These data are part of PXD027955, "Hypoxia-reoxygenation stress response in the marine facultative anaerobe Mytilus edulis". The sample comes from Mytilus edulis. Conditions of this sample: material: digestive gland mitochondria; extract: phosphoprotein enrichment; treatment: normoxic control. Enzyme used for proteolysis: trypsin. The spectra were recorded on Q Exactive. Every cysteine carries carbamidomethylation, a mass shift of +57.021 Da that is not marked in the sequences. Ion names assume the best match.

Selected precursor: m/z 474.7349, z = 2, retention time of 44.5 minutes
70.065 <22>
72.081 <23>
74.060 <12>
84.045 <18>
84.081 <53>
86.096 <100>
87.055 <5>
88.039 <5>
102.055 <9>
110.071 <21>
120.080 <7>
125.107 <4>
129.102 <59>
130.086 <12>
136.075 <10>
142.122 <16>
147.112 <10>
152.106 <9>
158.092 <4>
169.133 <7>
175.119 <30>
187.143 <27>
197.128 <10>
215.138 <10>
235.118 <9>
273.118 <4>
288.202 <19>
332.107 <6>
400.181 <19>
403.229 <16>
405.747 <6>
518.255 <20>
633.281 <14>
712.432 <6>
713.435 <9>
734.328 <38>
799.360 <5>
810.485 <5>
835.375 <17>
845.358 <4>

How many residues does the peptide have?
Peptide length = 8 residues.

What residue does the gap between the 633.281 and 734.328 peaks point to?
The gap is 101.047, which matches threonine (T), residue mass 101.048.

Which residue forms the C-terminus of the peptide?
Arginine, i.e. R.

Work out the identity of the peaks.
175.119 y1 +R, 403.229 y3 +ID, 518.255 y4 +D, 633.281 y5 +D, 734.328 y6 +T, 835.375 y7 +T, 215.138 b2 +LT, 158.092 y1-NH3, 273.118 y2-NH3, 197.128 b2-H2O, 187.143 a2, 332.107 internal-TDD, 74.060 immonium T, 86.096 immonium L/I, 88.039 immonium D

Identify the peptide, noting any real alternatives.
LTTDDIDR
Conf.: high

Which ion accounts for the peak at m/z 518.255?
The peak at m/z 518.255 belongs to y4, i.e. the last 4 residues (DIDR), charge 1+.

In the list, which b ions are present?
b2.

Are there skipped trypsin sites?
It has none.

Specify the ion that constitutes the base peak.
At m/z 86.096: immonium L/I, corresponding to the immonium ion of leucine or isoleucine.